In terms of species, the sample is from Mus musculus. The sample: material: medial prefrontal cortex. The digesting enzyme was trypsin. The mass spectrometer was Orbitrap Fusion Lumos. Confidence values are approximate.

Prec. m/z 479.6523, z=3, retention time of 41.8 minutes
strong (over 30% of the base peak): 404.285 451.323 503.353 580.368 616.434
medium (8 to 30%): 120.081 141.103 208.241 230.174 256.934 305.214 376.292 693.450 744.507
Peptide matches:
- (tmtpro)-VVLQLEK(tmtpro) [99%]
Molecular formula: C54[13C]14H119N11[15N]4O17 | Calculated mass: 1435.9259 Da | Error: +6.3 ppm | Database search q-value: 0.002 | Measured neutral mass: 1435.935 Da | Order not shown by the fragments: none
Fragment matches:
| m/z | ion |
|---|---|
| 305.214 | tag ion |
| 376.292 | a1 |
| 404.285 | b1 |
| 451.323 | y1 |
| 503.353 | b2 |
| 580.368 | y2 |
| 616.434 | b3 |
| 693.450 | y3 |
| 744.507 | b4 |